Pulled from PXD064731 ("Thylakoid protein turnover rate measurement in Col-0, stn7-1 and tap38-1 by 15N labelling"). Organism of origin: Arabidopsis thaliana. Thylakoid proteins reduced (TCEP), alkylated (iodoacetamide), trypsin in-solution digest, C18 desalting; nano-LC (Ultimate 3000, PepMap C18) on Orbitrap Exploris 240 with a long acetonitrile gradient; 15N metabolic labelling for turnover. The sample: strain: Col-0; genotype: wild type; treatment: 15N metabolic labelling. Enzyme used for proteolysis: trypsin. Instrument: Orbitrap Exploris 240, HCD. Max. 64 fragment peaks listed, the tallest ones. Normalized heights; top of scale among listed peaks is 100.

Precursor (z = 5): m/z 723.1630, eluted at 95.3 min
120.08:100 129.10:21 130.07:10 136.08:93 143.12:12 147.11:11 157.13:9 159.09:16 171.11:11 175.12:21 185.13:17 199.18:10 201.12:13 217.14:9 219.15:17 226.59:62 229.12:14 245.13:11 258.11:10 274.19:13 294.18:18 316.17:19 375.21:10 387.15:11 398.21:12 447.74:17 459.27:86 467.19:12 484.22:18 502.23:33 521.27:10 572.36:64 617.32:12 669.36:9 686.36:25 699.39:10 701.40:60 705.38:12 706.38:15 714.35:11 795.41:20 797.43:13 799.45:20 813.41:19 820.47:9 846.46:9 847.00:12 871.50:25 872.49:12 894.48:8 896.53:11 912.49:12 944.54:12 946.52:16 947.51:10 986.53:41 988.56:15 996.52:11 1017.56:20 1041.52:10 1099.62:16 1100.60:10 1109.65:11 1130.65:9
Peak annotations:
  175.12 y1 +R
  274.19 y2 +V
  459.27 y4 +GQ
  572.36 y5 +I
  701.40 y6 +E
  871.50 y8 +GL
  986.53 y9 +D
  1099.62 y10 +L
  502.23 b5
  813.41 b8 +PLT
  912.49 b9 +V
  1041.52 b10 +E
  484.22 b5-H2O
  795.41 b8-H2O
  894.48 b9-H2O
  143.12 int GL-CO
  171.11 int GL
  201.12 int TV
  217.14 int IM-CO
  229.12 int VE
  245.13 int IM
  258.11 int EQ
  136.08 imm. Y
Best candidate: QSQSAPLTVEEQIMTIYTGTNGYLDGLEIGQVR, highly likely
Modified residues: none
Theoretical neutral mass: 3610.7825 Da
Share of listed intensity explained: 48%
Protein: ATP synthase subunit alpha, chloroplastic (atpA, P56757)
Position in protein: 423-455
Species: Arabidopsis thaliana